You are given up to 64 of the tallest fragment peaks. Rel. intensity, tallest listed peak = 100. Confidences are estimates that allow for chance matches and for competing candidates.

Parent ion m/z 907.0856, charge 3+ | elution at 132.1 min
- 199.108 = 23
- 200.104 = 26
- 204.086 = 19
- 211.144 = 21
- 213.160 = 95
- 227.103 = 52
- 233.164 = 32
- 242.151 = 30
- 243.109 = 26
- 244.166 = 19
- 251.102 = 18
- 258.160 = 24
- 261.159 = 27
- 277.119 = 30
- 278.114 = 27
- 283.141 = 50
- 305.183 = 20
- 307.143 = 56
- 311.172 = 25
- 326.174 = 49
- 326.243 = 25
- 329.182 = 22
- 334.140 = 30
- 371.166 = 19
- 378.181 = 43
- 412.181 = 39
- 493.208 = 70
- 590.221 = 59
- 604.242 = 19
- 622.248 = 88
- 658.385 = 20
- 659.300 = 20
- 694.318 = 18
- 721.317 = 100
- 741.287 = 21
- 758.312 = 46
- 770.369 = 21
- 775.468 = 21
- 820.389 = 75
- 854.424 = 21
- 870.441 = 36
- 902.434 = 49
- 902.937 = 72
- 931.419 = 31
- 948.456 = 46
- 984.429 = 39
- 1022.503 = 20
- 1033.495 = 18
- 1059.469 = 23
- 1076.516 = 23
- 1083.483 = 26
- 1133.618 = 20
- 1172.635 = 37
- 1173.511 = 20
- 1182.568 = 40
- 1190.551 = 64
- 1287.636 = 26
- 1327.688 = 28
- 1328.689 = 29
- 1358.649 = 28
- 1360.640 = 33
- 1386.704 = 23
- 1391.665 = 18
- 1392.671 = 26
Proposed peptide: AQENM[Oxidation]PAPEVFEGINQQVVEDAC[Carbamidomethyl]K
Reliability: very strong
Monoisotopic mass: 2718.2265 Da | Mass error: +3.1 ppm | Explained intensity: 45% | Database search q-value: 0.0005 | Source protein: Protein disulfide-isomerase A6 homolog (pdi-6, Q11067) | Position in protein: 272-295 | Residues whose order the peaks leave open: A1-Q2, E3-M5, P6-A7, P8-V10, F11-E12, G13-I14, C23-K24
Ions assigned: b2+ 200.104 | y2+ 307.143 | internal PEV 326.174 | internal FEG 334.140 | internal NQQ 371.166 | y3+ 378.181 | y4+ 493.208 | b5+ 590.221 | y5-H2O+ 604.242 | y5+ 622.248 | internal PEVFEG 659.300 | b7-CH4SO+ 694.318 | y6+ 721.317 | b7-NH3+ 741.287 | b7+ 758.312 | y7+ 820.389 | y8-NH3+ 931.419 | y8+ 948.456 | y9-NH3+ 1059.469 | y9+ 1076.516 | b10+ 1083.483 | y10-NH3+ 1173.511 | y10+ 1190.551 | y12+ 1360.640

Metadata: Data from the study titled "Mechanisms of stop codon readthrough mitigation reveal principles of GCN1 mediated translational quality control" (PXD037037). Species in the dataset: Caenorhabditis elegans and Homo sapiens. Protein cleavage by trypsin. How were the spectra acquired? On Q Exactive HF, using HCD.